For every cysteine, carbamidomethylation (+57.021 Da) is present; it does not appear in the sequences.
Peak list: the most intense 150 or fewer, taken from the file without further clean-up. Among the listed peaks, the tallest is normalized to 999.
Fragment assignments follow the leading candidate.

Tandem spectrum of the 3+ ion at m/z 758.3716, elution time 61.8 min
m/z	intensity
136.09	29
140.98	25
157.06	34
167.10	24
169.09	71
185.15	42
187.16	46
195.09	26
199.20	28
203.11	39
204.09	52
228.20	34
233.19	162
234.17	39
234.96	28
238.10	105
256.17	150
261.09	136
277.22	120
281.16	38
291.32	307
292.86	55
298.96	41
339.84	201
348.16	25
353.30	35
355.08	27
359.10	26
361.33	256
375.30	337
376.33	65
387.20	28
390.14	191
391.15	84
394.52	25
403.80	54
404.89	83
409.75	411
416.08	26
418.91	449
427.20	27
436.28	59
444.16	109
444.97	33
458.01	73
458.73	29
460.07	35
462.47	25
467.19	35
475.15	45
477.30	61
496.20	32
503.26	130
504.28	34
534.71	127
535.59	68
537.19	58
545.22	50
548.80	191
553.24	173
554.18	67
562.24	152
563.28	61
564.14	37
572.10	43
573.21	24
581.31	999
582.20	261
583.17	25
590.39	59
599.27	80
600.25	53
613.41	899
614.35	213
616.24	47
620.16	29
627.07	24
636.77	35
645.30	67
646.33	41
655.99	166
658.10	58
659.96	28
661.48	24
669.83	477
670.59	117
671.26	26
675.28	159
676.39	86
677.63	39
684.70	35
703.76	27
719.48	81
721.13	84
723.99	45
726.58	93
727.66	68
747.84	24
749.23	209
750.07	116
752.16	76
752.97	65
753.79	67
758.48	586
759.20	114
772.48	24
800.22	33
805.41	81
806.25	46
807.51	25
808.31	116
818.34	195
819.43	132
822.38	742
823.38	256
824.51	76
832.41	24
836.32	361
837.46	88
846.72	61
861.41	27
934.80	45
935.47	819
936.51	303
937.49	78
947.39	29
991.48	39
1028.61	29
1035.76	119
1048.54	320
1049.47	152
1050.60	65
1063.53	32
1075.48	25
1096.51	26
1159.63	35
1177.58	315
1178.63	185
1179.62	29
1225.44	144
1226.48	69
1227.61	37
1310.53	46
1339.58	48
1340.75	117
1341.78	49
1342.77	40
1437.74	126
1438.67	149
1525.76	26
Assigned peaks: 204.09 is y2 +QG; 562.24 is y5 +RDS; 675.28 is y6 +L; 822.38 is y7 +F; 935.47 is y8 +I; 1048.54 is y9 +I; 1177.58 is y10 +E; 1340.75 is y11 +Y; 1437.74 is y12 +P; 719.48 is y12 2+; 185.15 is b1 +(fo)-R; 387.20 is b3 +DS; 444.16 is b4 +G; 581.31 is b5 +H; 291.32 is b5 2+; 339.84 is b6 2+ +P; 749.23 is b7 +A; 375.30 is b7 2+; 836.32 is b8 +S; 418.91 is b8 2+; 1096.51 is b10 +PY; 548.80 is b10 2+; 1225.44 is b11 +E; 613.41 is b11 2+; 669.83 is b12 2+ +I; 726.58 is b13 2+ +I; 1035.76 is b18 2+; 545.22 is y5-NH3; 805.41 is y7-NH3; 818.34 is b8-H2O; 157.06 is a1; 359.10 is a3; 553.24 is a5; 808.31 is a8; 136.09 is Imm-Y; 444.97 is b4 M+1; 582.20 is b5 M+1; 676.39 is y6 M+1; 750.07 is b7 M+1; 806.25 is y7-NH3 M+1; 819.43 is b8-H2O M+1; 823.38 is y7 M+1; 837.46 is b8 M+1; 936.51 is y8 M+1; 1049.47 is y9 M+1; 1178.63 is y10 M+1; 1226.48 is b11 M+1; 1341.78 is y11 M+1
Top candidate: (fo)-RDSGHPASPYEIIFLRDSQG, probability 0.80; else RDS(fo)GHPASPYEIIFLRDSQG, probability 0.05

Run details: The sample analysed here came from Sus scrofa domesticus. The sample: strain: Duroc; material: seminal plasma extracellular vesicles; method: nano-LC C18, Orbitrap Fusion Lumos, positive mode, data-dependent acquisition. Cleaved with trypsin. Fragmentation method: HCD. The fragment scans are low resolution (about ±0.5 m/z).